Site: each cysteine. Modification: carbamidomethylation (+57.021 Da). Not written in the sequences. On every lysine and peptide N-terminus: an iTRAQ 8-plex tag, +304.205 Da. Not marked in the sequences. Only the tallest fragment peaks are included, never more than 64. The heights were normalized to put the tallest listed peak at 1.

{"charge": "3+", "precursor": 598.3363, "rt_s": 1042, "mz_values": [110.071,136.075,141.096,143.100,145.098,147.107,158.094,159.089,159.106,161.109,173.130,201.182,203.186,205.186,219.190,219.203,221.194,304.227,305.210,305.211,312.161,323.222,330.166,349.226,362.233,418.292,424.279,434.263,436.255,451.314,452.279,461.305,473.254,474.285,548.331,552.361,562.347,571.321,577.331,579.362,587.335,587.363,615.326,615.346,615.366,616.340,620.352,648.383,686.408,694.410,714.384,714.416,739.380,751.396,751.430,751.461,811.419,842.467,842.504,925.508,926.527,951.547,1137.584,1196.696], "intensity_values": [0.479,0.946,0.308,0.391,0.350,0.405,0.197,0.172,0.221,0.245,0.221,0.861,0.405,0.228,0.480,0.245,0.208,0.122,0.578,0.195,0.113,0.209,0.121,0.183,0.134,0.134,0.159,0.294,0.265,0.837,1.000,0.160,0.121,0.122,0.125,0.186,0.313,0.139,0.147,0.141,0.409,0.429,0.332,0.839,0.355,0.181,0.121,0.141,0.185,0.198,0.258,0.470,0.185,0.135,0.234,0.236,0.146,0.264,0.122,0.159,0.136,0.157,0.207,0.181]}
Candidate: FYVQTVGDQK (prob. 99%)
Chemical formula: C68[13C]14H129N19[15N]2O23 | Mass error: -6.1 ppm | Bond coverage: 7 of 9 | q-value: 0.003 | Stretches of unproven order: T5-V6, D8-Q9
Peak labels:
452.279	b1
136.075	immonium Y
615.346	b2
451.314	y1
714.416	b3
562.347	y2-NH3
842.467	b4
751.430	y4
694.410	y3
305.211	intact tag
686.408	a3
424.279	a1
925.508	b5-H2O
951.547	y6

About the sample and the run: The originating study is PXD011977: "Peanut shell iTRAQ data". The sample was sourced from Arachis hypogaea. Sample details: run type: fraction series; material: shell; extract: high-pH reversed-phase peptide fraction; itraq channels: mixed treatment conditions. Cleaved with trypsin. Which instrument? TripleTOF 5600.